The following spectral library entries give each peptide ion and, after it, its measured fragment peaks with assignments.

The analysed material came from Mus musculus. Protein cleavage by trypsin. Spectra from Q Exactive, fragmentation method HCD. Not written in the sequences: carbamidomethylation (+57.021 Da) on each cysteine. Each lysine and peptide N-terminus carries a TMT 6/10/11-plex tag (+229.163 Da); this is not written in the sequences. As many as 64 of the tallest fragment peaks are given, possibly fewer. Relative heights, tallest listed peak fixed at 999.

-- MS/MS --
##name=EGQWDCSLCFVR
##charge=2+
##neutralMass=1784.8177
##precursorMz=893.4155
MZ;norm. int.;Annotation
110.071;169;
112.087;95;immonium R-NH3
116.071;61;
120.081;283;immonium F
133.043;217;immonium C(cam)
136.075;110;
138.055;999;
144.065;164;
158.092;99;y1-NH3
159.091;81;immonium W
168.065;286;
172.108;55;
173.149;80;
175.119;686;y1
176.159;66;
186.076;208;
186.153;77;
188.159;107;
200.103;266;
204.086;536;
219.149;65;
230.170;981;cleaved tag
248.180;724;
257.160;83;y2-NH3
274.187;55;y2
280.111;72;
299.171;65;
331.217;241;a1
345.196;56;
359.212;280;b1
376.275;147;
392.222;65;
404.228;54;y3-NH3
416.234;136;b2
421.254;70;y3
464.792;91;
501.228;61;
516.297;107;a3
521.333;162;
544.292;307;b3
564.259;59;y4-NH3
581.285;60;y4
681.403;97;
730.368;71;b4
781.401;67;y6
794.492;82;
845.396;315;b5
928.576;156;
941.431;483;y7
1005.429;86;b6
1041.661;78;
1056.456;98;y8
1074.447;80;b7-H2O
1092.460;189;b7
1177.553;64;a8
1205.543;114;b8
1242.539;102;y9
1274.565;54;
1365.574;88;b9
1427.616;228;y11
1556.661;61;
1627.698;94;
1628.698;203;
1630.705;182;
Chance of being right: 99%

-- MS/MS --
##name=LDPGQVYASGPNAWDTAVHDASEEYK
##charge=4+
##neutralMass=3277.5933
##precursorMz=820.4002
MZ;norm. int.;Annotation
101.071;105;immonium Q
110.071;197;immonium H
119.049;50;
120.081;97;
136.075;999;immonium Y
159.091;85;immonium W
183.149;43;
207.113;56;int YA-CO
212.103;168;int PN
230.170;402;cleaved tag
235.108;55;int YA
235.144;68;int VY-CO
248.180;129;
253.092;62;int HD
263.139;40;int VY
269.124;45;int GPN
278.170;55;
283.140;163;int PGQ
306.680;122;
315.194;86;
340.161;52;int GPNA
341.145;53;
343.253;66;b1
370.710;159;
376.275;268;y1
377.238;51;
410.166;42;
416.233;64;
420.244;87;
427.193;47;
447.312;47;
458.280;648;b2
473.328;57;
529.318;125;
539.338;179;y2
584.244;44;int PNAWD
604.292;124;y8 2+
612.354;201;b4
629.380;63;
662.386;50;
668.381;125;y3
712.417;144;a5
739.410;55;
740.413;991;b5
797.437;41;
811.486;78;a6
816.955;52;
817.456;87;
825.449;41;
839.481;529;b6
869.456;46;
884.455;141;y5
890.420;59;y13 2+
925.939;49;y14 2+
955.490;194;y6
1002.543;110;b7
1070.519;225;y7
1073.583;53;b8
1160.607;40;b9
1207.577;281;y8
1306.646;100;y9
1377.682;58;y10
1478.731;67;y11
1593.760;55;y12
Chance of being right: 90%

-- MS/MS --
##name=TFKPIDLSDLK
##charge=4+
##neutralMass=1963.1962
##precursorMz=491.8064
MZ;norm. int.;Annotation
102.055;31;
110.071;47;
120.081;39;immonium F
157.061;45;
169.133;34;
173.150;29;
175.071;25;int SD-CO
176.159;28;
183.149;71;int PI-CO
201.123;165;int LS
203.066;25;int SD
211.144;22;int PI
229.118;32;int ID
230.170;382;cleaved tag
248.180;51;
298.138;20;
313.242;19;
326.171;125;int PID
331.217;65;b1
331.253;25;
343.254;29;
375.273;29;
376.275;814;y1
404.250;38;
404.277;185;
417.774;45;
418.275;631;b3 2+
456.338;50;
459.277;46;
466.800;27;b4 2+
473.327;73;
478.285;38;b2
489.359;339;y2
509.346;104;
514.318;23;
523.343;108;b5 2+
530.314;21;
531.859;22;
544.863;34;
569.421;55;
572.359;44;
580.355;71;
580.857;999;b6 2+
586.375;22;y3-H2O
604.386;166;y3
637.399;46;b7 2+
643.395;27;
671.427;27;
671.908;26;b8-H2O 2+
673.407;25;y4-H2O
674.349;42;
678.415;27;
680.427;21;
681.423;28;
691.418;86;y4
738.427;85;b9 2+
758.422;39;
786.454;109;b10-NH3 2+
787.429;21;
871.507;28;
1002.584;19;
1003.580;44;
1005.590;30;
1837.039;21;
Chance of being right: 99%

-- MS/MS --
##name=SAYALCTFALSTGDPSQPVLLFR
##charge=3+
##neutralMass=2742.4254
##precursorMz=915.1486
MZ;norm. int.;Annotation
101.071;77;immonium Q
110.071;48;
116.071;44;
117.402;44;
120.081;999;immonium F
133.043;181;immonium C(cam)
153.065;70;
157.133;43;
169.133;68;int PV-CO
171.076;87;int ST-H2O
175.118;261;y1
183.112;43;
185.092;68;int PS
189.087;49;int ST
197.128;110;int PV
202.118;46;
219.112;43;int FA
221.128;91;int TF-CO
230.170;142;cleaved tag
244.074;45;
248.180;55;
249.123;73;int TF
274.103;42;int TGD
295.139;117;int PSQ-H2O
305.160;49;y2-NH3
310.212;122;int PVL
311.672;66;
313.150;134;int PSQ
320.160;41;int TFA
322.186;148;y2
368.215;267;
376.275;42;
388.238;94;b2
402.725;176;
423.295;45;int PVLL
435.270;125;y3
444.244;243;
448.230;46;
453.249;207;
489.748;41;
503.780;64;
548.354;76;y4
551.301;216;b3
563.282;89;
622.338;786;b4
687.348;44;
735.422;480;b5
744.475;340;y6
804.443;146;
816.392;90;
867.457;52;a6
895.452;206;b6
905.491;40;
959.564;52;y8
978.489;241;b7-H2O
996.499;217;b7
1056.617;923;y9
1125.555;43;b8-H2O
1143.567;83;b8
1171.645;43;y10
1214.604;128;b9
1228.666;89;y11
1329.713;57;y12
1416.744;85;y13
Chance of being right: 99%